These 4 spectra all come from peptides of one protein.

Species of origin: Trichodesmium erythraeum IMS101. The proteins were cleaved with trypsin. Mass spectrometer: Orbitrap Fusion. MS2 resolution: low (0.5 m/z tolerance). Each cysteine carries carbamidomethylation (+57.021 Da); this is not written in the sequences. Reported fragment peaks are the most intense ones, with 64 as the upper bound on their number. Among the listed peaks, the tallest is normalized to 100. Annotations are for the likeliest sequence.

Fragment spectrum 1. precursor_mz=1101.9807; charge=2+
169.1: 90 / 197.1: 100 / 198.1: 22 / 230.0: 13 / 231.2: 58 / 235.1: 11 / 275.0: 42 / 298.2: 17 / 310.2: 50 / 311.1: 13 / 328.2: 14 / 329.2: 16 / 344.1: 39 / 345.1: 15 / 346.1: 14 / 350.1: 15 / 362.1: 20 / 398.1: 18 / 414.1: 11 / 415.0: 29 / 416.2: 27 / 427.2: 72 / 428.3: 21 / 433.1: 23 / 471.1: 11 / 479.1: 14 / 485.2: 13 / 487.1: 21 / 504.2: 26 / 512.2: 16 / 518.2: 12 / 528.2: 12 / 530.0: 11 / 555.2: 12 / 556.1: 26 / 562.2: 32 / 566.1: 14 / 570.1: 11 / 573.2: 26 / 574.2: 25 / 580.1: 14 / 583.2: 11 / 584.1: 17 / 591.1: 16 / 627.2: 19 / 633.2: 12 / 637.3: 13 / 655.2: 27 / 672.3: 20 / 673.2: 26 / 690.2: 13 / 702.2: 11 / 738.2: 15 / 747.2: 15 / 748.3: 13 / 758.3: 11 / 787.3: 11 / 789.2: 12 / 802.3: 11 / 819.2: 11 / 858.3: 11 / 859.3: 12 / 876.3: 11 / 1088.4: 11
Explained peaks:
m/z 231.2: y2
m/z 427.2: y4
m/z 528.2: y5
m/z 275.0: b2
m/z 362.1: b3
m/z 433.1: b4
m/z 504.2: b5
m/z 591.1: b6
m/z 690.2: b7
m/z 747.2: b8
m/z 876.3: b9
m/z 344.1: b3-H2O
m/z 415.0: b4-H2O
m/z 487.1: b5-NH3
m/z 573.2: b6-H2O
m/z 672.3: b7-H2O
m/z 673.2: b7-NH3
m/z 858.3: b9-H2O
m/z 859.3: b9-NH3
m/z 428.3: y4 13C
Candidates:
1) CNSAASVGEYSASM(ox)DETPVLV (secure)

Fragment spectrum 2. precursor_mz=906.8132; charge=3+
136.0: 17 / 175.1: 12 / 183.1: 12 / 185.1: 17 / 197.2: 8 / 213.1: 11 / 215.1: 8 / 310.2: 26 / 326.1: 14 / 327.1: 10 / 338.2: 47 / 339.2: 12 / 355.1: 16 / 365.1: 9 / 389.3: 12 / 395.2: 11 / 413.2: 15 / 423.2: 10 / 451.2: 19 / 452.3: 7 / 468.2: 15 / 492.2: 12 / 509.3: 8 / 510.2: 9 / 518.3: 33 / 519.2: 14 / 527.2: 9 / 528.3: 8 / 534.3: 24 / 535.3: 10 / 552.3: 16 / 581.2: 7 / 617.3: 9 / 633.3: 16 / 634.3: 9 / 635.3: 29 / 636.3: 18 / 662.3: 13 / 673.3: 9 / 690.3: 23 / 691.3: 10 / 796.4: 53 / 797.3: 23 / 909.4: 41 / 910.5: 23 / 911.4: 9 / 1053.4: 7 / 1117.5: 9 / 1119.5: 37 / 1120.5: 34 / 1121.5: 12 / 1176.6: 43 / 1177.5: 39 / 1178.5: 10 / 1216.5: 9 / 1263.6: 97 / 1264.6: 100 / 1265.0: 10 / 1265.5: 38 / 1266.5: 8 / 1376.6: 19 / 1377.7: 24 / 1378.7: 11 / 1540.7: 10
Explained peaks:
m/z 175.1: y1
m/z 389.3: y3
m/z 518.3: y4
m/z 633.3: y5
m/z 796.4: y6
m/z 909.4: y7
m/z 1119.5: y9
m/z 1176.6: y10
m/z 1263.6: y11
m/z 1376.6: y12
m/z 338.2: b3
m/z 451.2: b4
m/z 552.3: b5
m/z 1216.5: b22++
m/z 534.3: b5-H2O
m/z 635.3: b6-H2O
m/z 581.2: b11-H2O++
m/z 197.2: a2
m/z 310.2: a3
m/z 136.0: imm. Y
m/z 452.3: b4 13C
m/z 519.2: y4 13C
m/z 797.3: y6 13C
m/z 910.5: y7 13C
m/z 1177.5: y10 13C
Candidates:
1) (pyro)-QLILTTPDLSNYISGPILYDETIR (secure)

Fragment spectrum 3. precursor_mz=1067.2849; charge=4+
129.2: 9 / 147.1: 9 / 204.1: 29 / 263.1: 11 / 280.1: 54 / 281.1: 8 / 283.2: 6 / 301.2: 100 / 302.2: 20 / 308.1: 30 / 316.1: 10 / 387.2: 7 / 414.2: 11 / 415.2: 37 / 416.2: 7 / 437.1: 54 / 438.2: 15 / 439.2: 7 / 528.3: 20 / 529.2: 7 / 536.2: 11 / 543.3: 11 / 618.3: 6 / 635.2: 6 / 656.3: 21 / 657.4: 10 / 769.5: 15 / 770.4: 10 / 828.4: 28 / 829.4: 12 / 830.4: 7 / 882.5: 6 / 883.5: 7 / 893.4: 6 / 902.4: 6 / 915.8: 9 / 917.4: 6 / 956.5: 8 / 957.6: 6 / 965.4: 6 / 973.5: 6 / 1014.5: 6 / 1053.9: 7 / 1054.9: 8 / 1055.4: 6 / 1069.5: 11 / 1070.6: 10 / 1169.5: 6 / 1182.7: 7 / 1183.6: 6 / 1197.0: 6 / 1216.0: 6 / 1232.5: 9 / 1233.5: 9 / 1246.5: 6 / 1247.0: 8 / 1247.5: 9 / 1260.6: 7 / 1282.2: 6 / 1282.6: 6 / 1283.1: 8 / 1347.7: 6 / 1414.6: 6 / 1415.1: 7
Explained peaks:
m/z 147.1: y1
m/z 204.1: y2
m/z 301.2: y3
m/z 414.2: y4
m/z 828.4: y8
m/z 415.2: y8++
m/z 956.5: y9
m/z 1069.5: y10
m/z 1182.7: y11
m/z 308.1: b2
m/z 437.1: b3
m/z 536.2: b4
m/z 1232.5: b10
m/z 915.8: b15++
m/z 1197.0: b20++
m/z 1247.0: b21++
m/z 1282.2: b22++
m/z 129.2: y1-H2O
m/z 283.2: y3-H2O
m/z 1414.6: b12-H2O
m/z 280.1: a2
m/z 438.2: b3 13C
m/z 829.4: y8 13C
m/z 957.6: y9 13C
m/z 1183.6: y11 13C
m/z 1233.5: b10 13C
Candidates:
1) CFEVTDETLHTVFNHLYTQGVAFDQMILKPSMVIPGK (secure)

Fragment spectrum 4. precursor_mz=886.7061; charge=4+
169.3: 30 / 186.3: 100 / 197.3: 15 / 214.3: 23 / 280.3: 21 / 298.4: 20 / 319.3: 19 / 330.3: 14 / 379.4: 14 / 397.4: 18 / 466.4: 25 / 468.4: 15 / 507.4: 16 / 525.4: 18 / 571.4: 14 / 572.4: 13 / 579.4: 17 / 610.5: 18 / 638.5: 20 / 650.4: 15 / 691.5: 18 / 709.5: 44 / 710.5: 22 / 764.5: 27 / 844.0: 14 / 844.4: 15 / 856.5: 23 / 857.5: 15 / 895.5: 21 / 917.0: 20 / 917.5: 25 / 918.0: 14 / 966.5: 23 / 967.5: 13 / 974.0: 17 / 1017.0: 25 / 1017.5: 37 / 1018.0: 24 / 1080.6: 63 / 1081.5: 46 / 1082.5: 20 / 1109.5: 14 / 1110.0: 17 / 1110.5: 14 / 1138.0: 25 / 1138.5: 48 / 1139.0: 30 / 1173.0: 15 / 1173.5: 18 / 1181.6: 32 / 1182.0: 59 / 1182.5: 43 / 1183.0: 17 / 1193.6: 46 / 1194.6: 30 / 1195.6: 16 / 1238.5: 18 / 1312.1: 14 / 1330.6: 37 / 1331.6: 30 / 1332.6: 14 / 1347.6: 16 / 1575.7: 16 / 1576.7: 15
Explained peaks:
m/z 319.3: y3
m/z 466.4: y4
m/z 579.4: y5
m/z 650.4: y6
m/z 764.5: y7
m/z 895.5: y8
m/z 966.5: y9
m/z 1080.6: y10
m/z 1193.6: y11
m/z 1330.6: y12
m/z 1575.7: y15
m/z 917.0: y17++
m/z 1017.5: y19++
m/z 1110.0: y21++
m/z 1138.5: y22++
m/z 1182.0: y23++
m/z 1238.5: y24++
m/z 1312.1: y25++
m/z 1347.6: y26++
m/z 214.3: b2
m/z 610.5: b6
m/z 1182.5: b12
m/z 856.5: b18++
m/z 186.3: a2
m/z 967.5: y9 13C
m/z 1081.5: y10 13C
m/z 1194.6: y11 13C
m/z 1331.6: y12 13C
m/z 1576.7: y15 13C
Candidates:
1) NVPVTVAGIAFLSGGQSIEQSSAHLNAMNALFGSR (secure)

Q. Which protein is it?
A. Probable fructose-bisphosphate aldolase class 1 (Tery_1687, Q114W6).

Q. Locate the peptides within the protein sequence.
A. QLILTTPDLSNYISGPILYDETIR (53-76), CFEVTDETLHTVFNHLYTQGVAFDQMILKPSMVIPGK (193-229), NVPVTVAGIAFLSGGQSIEQSSAHLNAMNALFGSR (251-285), CNSAASVGEYSASMDETPVLV (326-346).

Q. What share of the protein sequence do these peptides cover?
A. They cover 34% of the protein, 117 of its 346 residues.